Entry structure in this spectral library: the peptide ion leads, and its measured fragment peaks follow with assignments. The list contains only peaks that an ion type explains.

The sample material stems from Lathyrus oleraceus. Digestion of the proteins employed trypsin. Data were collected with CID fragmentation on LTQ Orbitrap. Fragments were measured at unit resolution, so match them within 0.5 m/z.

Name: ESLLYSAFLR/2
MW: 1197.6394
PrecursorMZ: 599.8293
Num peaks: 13
288.33 14 y2 or y5-H2O 2+
312.20 11 b3-H2O
330.11 10 b3
425.18 30 b4-H2O
435.23 32 y3
443.14 14 b4
506.38 21 y4
593.36 79 y5
756.40 100 y6
757.36 20 y6 iso1
764.46 11 b7
869.48 21 y7
893.35 12 b8-H2O
Certainty: 99%

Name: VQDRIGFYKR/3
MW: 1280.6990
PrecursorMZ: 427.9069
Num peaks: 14
175.12 6 y1
303.20 2 y2
315.13 2 a3
343.07 5 b3
466.32 6 y3
467.25 2 y3 iso1
470.39 22 y7 2+
499.30 3 b4
519.07 9 y8-H2O 2+
527.94 100 y8 2+
583.24 24 y9-H2O 2+ or y9-NH3 2+
591.96 74 y9 2+
613.37 2 y4
670.44 4 y5
Certainty: 99%

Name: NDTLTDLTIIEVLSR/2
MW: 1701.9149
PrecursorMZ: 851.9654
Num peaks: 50
262.19 20 y2
313.13 10 b3-H2O
375.25 23 y3
426.14 13 b4-H2O
474.31 35 y4
475.43 7 y4 iso1
545.27 6 b5
603.38 70 y5
604.34 15 y5 iso1
660.26 10 b6
716.42 100 y6
717.43 30 y6 iso1
737.48 6 y13 2+
755.31 14 b7-H2O
756.32 15 b7-NH3
773.28 26 b7
774.43 8 b7 iso1
829.49 46 y7
830.49 17 y7 iso1
842.99 6 p-H2O 2+
874.54 9 b8
930.50 67 y8
931.52 26 y8 iso1
969.40 42 b9-H2O
987.36 24 b9
988.44 9 b9 iso1
1043.57 21 y9
1044.63 10 y9 iso1
1082.42 20 b10-H2O
1083.40 12 b10-H2O iso1
1100.46 30 b10
1101.47 13 b10 iso1
1158.64 28 y10
1159.62 15 y10 iso1
1211.45 9 b11-H2O
1212.49 9 b11-H2O iso1
1229.46 18 b11
1230.51 9 b11 iso1
1259.60 57 y11
1260.63 32 y11 iso1
1328.58 22 b12
1329.52 15 b12 iso1
1372.64 15 y12
1373.71 10 y12 iso1
1423.61 14 b13-H2O
1424.58 9 b13-H2O iso1
1441.57 44 b13
1442.62 32 b13 iso1
1528.62 20 b14
1529.59 11 b14 iso1
Certainty: 99%

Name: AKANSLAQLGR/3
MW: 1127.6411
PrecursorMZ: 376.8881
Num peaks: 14
200.17 12 b2
232.17 68 y2
272.68 42 y5 2+
293.13 53 b6 2+
328.85 57 b7 2+
345.23 68 y3
392.93 22 b8 2+
473.36 99 y4
474.28 21 y4 iso1
544.38 100 y5
545.44 29 y5 iso1
585.33 27 b6
586.35 13 b6 iso1
656.37 15 b7
Certainty: 99%